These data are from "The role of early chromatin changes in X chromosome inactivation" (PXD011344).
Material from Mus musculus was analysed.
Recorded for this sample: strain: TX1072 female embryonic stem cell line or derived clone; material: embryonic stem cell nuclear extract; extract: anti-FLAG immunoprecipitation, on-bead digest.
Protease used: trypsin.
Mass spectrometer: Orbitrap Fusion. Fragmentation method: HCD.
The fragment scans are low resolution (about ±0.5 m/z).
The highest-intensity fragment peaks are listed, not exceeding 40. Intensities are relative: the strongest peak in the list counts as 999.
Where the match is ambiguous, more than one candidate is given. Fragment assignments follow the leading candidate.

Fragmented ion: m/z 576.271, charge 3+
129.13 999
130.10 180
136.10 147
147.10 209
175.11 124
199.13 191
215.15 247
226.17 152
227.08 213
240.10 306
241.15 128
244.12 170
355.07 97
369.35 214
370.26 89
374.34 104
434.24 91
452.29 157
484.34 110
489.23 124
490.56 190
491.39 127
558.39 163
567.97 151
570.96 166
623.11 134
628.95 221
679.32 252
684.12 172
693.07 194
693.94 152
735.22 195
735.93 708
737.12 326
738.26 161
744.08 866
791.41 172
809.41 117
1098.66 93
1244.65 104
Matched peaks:
147.10,y1
369.35,y6^2
735.22,y12^2
355.07,b3
484.34,b4
129.13,y1-H2O
240.10,b2-H2O
Interpretation: KEPEFDDEPKFMSK
Probability: 90%
Modified residues: none | Chemical formula: C77H115N17O26S | Monoisotopic mass: 1725.7920 Da | Intensity explained: 24% | Cleavages seen: 5 of 13 | Protein's organism: Mus musculus | Residues whose order the peaks leave open: K1-E2, F5-E8, P9-S13